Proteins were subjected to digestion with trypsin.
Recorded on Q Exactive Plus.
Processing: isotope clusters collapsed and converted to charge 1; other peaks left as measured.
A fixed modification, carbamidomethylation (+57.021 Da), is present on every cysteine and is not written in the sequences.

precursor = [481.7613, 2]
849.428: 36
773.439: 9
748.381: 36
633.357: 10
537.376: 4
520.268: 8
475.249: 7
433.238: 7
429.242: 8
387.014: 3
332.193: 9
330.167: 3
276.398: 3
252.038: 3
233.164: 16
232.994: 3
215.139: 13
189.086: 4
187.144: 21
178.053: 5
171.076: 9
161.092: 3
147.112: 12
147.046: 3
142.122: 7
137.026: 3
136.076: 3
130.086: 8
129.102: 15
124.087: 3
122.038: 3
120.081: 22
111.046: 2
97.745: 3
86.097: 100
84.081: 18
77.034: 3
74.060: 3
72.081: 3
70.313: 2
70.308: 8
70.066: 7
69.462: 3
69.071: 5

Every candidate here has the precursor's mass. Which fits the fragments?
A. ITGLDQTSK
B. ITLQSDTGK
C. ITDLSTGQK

C = ITDLSTGQK.

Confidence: 99%
Peak identities: L/I immonium 86.097, y7 748.381, y8 849.428, a2 187.144, K-NH3 immonium 84.081, y1-H2O 129.102, b2 215.139, y1 147.112, y6 633.357, internal-ST-H2O 171.076, y3 332.193, y5 520.268, y1-NH3 130.086, y4 433.238, internal-ST 189.086, b3 330.167, T immonium 74.060, internal-ST-CO 161.092